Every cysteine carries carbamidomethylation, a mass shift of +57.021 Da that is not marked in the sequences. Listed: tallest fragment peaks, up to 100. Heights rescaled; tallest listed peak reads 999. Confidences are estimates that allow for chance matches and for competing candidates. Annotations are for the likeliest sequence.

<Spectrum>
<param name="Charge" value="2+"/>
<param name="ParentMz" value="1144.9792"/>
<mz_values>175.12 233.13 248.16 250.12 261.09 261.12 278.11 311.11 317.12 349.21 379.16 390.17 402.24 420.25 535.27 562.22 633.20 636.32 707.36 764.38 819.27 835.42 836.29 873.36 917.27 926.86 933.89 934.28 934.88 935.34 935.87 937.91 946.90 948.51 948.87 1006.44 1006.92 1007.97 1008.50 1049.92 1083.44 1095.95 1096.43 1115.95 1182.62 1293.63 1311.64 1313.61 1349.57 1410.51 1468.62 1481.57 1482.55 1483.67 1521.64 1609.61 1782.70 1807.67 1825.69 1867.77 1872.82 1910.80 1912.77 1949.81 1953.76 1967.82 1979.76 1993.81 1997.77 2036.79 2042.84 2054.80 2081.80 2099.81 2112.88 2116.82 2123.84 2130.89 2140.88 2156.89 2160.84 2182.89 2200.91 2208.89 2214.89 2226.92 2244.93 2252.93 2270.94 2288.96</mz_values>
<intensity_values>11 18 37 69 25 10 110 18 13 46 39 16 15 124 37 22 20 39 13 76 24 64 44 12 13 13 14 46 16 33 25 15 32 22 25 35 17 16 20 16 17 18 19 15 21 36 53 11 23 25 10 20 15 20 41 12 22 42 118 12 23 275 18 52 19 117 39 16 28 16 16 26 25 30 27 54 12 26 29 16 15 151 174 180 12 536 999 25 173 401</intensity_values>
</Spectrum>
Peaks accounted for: 248.16 [y2]; 349.21 [y3]; 420.25 [y4]; 535.27 [y5]; 636.32 [y6]; 707.36 [y7]; 764.38 [y8]; 835.42 [y9]; 948.51 [y10]; 1182.62 [y12]; 1311.64 [y13]; 1521.64 [y15]; 1910.80 [y18]; 1006.44 [y19²⁺]; 278.11 [b2]; 379.16 [b3]; 402.24 [y4-H2O]; 1293.63 [y13-H2O]; 946.90 [y18-H2O²⁺]; 2156.89 [y20-H2O]; 261.09 [b2-NH3]; 250.12 [a2]; 2288.96 [precursor]; 390.17 [int. PYE]
Putative peptide: NYTPYEGDESFLAGATDATTK with a calcium ion in place of two protons (+37.947 Da) (unlocalised)
Estimated probability: 90%

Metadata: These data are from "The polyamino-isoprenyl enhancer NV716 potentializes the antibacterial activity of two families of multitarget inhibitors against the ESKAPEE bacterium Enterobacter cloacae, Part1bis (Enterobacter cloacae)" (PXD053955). The sample was sourced from Enterobacter cloacae. Sample details: strain: ATCC 23355; material: cell lysate; extract: streptavidin enrichment of click-labelled proteins. Proteins were proteolysed with trypsin. Acquisition was done on Q Exactive Plus. Fragments with a clear isotope pattern were recalculated as singly charged ions.